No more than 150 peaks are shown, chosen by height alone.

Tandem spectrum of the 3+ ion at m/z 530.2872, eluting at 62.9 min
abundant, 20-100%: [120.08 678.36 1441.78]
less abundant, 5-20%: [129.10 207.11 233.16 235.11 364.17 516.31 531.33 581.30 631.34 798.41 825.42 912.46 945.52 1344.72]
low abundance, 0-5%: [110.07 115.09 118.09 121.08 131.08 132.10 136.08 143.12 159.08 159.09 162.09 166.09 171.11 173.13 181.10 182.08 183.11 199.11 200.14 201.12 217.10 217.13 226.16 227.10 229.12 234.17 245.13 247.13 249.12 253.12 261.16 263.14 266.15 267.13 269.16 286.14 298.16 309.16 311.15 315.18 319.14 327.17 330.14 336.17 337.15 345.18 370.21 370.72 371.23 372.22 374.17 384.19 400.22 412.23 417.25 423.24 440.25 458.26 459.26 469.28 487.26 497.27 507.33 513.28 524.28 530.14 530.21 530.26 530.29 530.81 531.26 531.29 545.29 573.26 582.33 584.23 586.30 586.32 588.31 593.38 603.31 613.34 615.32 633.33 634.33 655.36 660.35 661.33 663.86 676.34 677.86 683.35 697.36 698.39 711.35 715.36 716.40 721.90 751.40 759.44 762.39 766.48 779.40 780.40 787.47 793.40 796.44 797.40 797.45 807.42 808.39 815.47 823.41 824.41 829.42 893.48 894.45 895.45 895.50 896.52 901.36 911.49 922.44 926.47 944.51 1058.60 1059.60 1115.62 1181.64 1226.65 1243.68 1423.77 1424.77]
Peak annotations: 120.08 (immonium F), 121.08 (immonium F iso1), 143.12 (int GI-CO), 159.09 (immonium W), 171.11 (int GI), 181.10 (int PT-H2O), 199.11 (int PT), 217.13 (a2+), 245.13 (b2+), 309.16 (int PTQ-H2O), 315.18 (int WK), 327.17 (int PTQ), 384.19 (int PTQG), 400.22 (y3-NH3+), 417.25 (y3+), 497.27 (int PTQGI), 516.31 (y4+), 524.28 (prec-H2O+++), 631.34 (y5+), 663.86 (y11-H2O++), 683.35 (int PTQGIW), 759.44 (y6+), 945.52 (y7+), 1058.60 (y8+), 1115.62 (y9+), 1226.65 (y10-NH3+), 1243.68 (y10+), 1344.72 (y11+), 1423.77 (b12-H2O+), 1424.77 (b12-H2O+ iso1)
Call: FPTQGIWKDVRIE - 0.99
PTMs: none
Chemical formula: C74H113N19O20
Monoisotopic mass: 1587.8409 Da
Precursor mass error: -0.7 ppm
Share of listed intensity explained: 31%
Cleavages seen: 9 of 12
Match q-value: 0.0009
From protein: Beta-mannosidase (MANBA, O00462)
Location: 196-208
Species: Homo sapiens
Neutral mass: 1587.840 Da

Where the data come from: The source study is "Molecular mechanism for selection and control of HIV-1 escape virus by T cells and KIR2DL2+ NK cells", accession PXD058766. Organisms in this study: Homo sapiens and Human immunodeficiency virus 1. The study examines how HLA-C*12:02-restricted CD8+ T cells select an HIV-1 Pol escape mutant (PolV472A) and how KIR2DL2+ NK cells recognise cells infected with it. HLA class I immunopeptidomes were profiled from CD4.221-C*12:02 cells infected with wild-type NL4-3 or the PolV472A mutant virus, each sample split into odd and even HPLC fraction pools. Sample conditions: strain: CD4.221-C*12:02; material: B lymphoblastoid cells; treatment: HIV-1 NL4-3 PolV472A infection; genotype: virus Pol V472A mutant; time: 3 days post infection; extract: HLA class I peptides (W6/32 immunoprecipitation); fraction: even fraction pool. Protease digestion: not performed. MS instrument: Q Exactive HF.